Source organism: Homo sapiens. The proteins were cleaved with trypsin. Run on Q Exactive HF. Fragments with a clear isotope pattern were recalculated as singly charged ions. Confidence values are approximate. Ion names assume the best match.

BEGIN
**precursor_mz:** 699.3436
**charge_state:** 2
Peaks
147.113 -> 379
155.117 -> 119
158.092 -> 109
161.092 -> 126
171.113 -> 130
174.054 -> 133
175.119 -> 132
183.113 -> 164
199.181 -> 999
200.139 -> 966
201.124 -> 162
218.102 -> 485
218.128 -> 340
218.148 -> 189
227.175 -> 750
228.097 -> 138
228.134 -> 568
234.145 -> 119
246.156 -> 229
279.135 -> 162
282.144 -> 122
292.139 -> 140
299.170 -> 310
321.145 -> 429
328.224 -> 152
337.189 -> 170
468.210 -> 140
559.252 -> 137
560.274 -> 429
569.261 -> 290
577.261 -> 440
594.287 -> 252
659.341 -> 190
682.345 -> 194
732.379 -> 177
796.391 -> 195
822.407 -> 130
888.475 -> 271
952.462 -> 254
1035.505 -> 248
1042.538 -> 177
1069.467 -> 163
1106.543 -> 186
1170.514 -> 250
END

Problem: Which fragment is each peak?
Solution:
200.139 → a2
228.134 → b2
577.261 → y11-NH3++
147.113 → y1
299.170 → b3
569.261 → y5
888.475 → y9-CH4SO
952.462 → y9
796.391 → y7
682.345 → y6
1106.543 → y11-CH4SO
468.210 → y4
282.144 → b3-NH3
234.145 → y2

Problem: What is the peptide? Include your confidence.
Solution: NLAM[Oxidation]GVNLTSM[Oxidation]SK
Est. probability: 99%
Could also be: none found